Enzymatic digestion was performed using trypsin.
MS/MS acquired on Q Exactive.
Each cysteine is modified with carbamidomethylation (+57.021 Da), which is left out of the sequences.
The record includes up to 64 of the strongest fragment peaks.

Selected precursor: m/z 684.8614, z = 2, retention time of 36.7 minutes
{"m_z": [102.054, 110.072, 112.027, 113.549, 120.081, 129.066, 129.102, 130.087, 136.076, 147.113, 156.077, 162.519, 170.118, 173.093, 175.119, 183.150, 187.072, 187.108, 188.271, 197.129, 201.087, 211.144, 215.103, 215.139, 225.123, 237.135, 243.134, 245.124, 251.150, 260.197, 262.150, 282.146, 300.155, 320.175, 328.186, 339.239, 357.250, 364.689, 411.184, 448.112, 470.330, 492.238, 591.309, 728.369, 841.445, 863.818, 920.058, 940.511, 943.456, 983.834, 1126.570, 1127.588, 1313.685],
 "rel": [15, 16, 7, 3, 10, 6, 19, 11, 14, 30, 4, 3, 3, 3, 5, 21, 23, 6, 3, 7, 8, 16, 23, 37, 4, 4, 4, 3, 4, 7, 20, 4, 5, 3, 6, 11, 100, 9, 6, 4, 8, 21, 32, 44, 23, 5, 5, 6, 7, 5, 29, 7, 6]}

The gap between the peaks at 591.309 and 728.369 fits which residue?
A gap of 137.060 fits histidine (H), residue mass 137.059.

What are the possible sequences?
EIGEVLHVTESR (almost certain, 99%)

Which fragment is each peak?
728.37 y6, 215.14 a2, 591.31 y5, 1126.57 y10, 187.07 int GE, 841.45 y7, 492.24 y4, 262.15 y2, 110.07 H immonium, 102.05 a1, 364.69 y6 2+, 411.18 b4-H2O, 940.51 y8, 175.12 y1, 300.16 b3, 243.13 b2, 237.14 int HV, 251.15 int LH, 225.12 b2-H2O, 282.15 b3-H2O, 245.12 y2-NH3

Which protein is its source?
RNA polymerase sigma factor WhiG (fliA, S5ZYF3, Treponema pedis), residues 227 to 238.